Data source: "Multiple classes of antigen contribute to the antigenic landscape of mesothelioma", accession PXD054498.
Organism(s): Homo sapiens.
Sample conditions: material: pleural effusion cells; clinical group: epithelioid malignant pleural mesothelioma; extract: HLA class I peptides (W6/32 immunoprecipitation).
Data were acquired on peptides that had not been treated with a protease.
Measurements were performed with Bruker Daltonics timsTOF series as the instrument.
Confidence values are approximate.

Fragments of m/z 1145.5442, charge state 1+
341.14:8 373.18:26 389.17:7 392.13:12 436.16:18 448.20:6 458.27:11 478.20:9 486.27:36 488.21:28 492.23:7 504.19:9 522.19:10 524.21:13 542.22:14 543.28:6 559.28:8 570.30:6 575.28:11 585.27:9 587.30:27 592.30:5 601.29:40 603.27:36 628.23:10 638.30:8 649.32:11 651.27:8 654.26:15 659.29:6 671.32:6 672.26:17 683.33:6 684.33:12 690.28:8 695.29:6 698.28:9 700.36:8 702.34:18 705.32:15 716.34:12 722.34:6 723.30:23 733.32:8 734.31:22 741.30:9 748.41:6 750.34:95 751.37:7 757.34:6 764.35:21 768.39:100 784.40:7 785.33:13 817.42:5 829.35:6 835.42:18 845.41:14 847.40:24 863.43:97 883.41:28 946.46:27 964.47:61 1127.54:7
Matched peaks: 768.39 y6, 883.41 y7, 603.27 b5, 750.34 b6, 863.43 b7, 964.47 b8, 751.37 y6-NH3, 585.27 b5-H2O, 733.32 b6-NH3, 845.41 b7-H2O, 946.46 b8-H2O, 575.28 a5, 722.34 a6, 835.42 a7, 1127.54 parent-H2O, 341.14 internal-DPQ, 373.18 internal-PQF, 486.27 internal-PQFL, 488.21 internal-DPQF
Potential peptides:
  YVDPQFLTY 99%
Molecular formula: C56H76N10O16
Monoisotopic mass: 1144.5441 Da
Error: -6.2 ppm
Cleavages seen: 6 of 8
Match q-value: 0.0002
Measured neutral mass: 1144.537 Da